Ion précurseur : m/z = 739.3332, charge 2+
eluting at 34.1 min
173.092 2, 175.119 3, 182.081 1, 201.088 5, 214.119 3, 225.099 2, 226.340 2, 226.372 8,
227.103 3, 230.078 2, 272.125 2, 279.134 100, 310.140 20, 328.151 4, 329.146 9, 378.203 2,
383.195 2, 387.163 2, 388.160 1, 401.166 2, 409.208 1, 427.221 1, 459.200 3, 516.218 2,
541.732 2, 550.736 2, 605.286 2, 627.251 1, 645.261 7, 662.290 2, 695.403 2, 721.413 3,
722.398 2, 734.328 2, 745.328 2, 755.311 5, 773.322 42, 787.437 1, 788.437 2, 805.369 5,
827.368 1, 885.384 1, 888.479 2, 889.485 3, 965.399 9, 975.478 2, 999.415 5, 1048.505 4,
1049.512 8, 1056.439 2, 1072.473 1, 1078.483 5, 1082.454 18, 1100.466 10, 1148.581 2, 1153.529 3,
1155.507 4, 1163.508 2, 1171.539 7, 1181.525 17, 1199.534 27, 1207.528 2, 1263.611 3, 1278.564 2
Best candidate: HSYAGEQPETVPY, 0.99
Mods: none | Chemical formula: C66H92N16O23 | Monoisotopic mass: 1476.6521 Da | Precursor mass error: -0.2 ppm | Backbone bonds with an ion: 10 of 12 | Source protein: Protein FAM83B (FAM83B, Q5T0W9) | Taxon: Homo sapiens | Residues the ladder does not order: H1-S2, P8-E9
Ion assignments:
173.092 2 "unknown", 175.119 3 "unknown", 182.081 1 "y1", 201.088 5 "unknown", 214.119 3 "unknown", 225.099 2 "b2", 226.340 2 "unknown", 226.372 8 "unknown",
227.103 3 "PE internal", 230.078 2 "unknown", 272.125 2 "unknown", 279.134 100 "y2", 310.140 20 "PET-H2O internal", 328.151 4 "PET internal", 329.146 9 "unknown", 378.203 2 "y3",
383.195 2 "unknown", 387.163 2 "b7++", 388.160 1 "b3", 401.166 2 "unknown", 409.208 1 "unknown", 427.221 1 "PETV internal", 459.200 3 "b4", 516.218 2 "b5",
541.732 2 "b10-H2O++", 550.736 2 "b10++", 605.286 2 "unknown", 627.251 1 "b6-H2O", 645.261 7 "b6", 662.290 2 "unknown", 695.403 2 "unknown", 721.413 3 "unknown",
722.398 2 "unknown", 734.328 2 "unknown", 745.328 2 "a7", 755.311 5 "b7-H2O", 773.322 42 "b7", 787.437 1 "unknown", 788.437 2 "unknown", 805.369 5 "unknown",
827.368 1 "unknown", 885.384 1 "unknown", 888.479 2 "unknown", 889.485 3 "unknown", 965.399 9 "unknown", 975.478 2 "unknown", 999.415 5 "b9", 1048.505 4 "unknown",
1049.512 8 "unknown", 1056.439 2 "unknown", 1072.473 1 "a10", 1078.483 5 "unknown", 1082.454 18 "b10-H2O", 1100.466 10 "b10", 1148.581 2 "unknown", 1153.529 3 "unknown",
1155.507 4 "unknown", 1163.508 2 "unknown", 1171.539 7 "a11", 1181.525 17 "b11-H2O", 1199.534 27 "b11", 1207.528 2 "unknown", 1263.611 3 "unknown", 1278.564 2 "b12-H2O"

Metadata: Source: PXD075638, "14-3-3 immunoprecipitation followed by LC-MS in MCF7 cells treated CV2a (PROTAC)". The material is from Homo sapiens. Pan-14-3-3 antibody immunoprecipitation from 1 mg lysate on protein A/G magnetic beads, on-bead trypsin digestion, C18 desalting; nanoLC C18 50 cm, 68 min gradient, Orbitrap Exploris 480, DDA HCD positive mode. Sample conditions: strain: MCF7; material: cells; extract: pan-14-3-3 immunoprecipitation. Proteolytic enzyme: trypsin. Which instrument and fragmentation? Orbitrap Exploris 480 and HCD.